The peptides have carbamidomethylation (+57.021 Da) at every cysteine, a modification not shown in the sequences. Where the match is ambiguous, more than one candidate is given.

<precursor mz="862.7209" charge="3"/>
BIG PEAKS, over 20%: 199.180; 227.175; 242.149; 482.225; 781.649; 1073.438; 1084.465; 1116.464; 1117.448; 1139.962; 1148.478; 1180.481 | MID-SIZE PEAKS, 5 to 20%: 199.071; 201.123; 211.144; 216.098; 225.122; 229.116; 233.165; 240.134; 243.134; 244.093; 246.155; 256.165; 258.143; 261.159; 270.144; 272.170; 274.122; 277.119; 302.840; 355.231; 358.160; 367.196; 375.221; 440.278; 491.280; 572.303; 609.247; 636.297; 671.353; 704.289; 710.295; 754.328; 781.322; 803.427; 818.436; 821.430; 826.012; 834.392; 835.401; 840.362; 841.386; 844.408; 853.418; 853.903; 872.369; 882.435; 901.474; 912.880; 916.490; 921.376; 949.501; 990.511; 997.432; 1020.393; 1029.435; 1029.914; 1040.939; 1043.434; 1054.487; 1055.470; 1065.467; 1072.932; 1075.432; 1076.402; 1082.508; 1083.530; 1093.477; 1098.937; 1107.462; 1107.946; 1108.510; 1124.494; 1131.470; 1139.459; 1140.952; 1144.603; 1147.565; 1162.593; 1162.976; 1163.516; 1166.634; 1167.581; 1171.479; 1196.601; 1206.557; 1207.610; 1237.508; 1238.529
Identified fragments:
199.180	a2
1116.464	y20 2+
227.175	b2
1180.481	y21 2+
1073.438	y19 2+ 13C
1084.465	y20-CH4SO 2+
818.436	y7-CH4SO
1072.932	y19 2+
997.432	y18-CH4SO 2+
1107.462	y20-H2O 2+
355.231	b3
1171.479	y21-H2O 2+
1107.946	y20-NH3 2+
841.386	prec-CH4SO 3+
1167.581	y10
882.435	y7
258.143	y2-H2O
1054.487	y9
1029.435	y18 2+
572.303	y5-CH4SO
375.221	y3
901.474	b9
912.880	y16-NH3 2+
636.297	y5
Best candidate: ILQSSSEVGYDAMLGDFVNM(ox)VEK + a potassium ion in place of a proton (+37.956 Da) (site open)
ID confidence: weak, 40%
Observed mass: 2585.141 Da

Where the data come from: The biological source of the sample is Mus musculus. Experimental condition: strain: C57BL/6; material: jejunum enterocytes. Cleavage enzyme: trypsin. Dissociation method: HCD.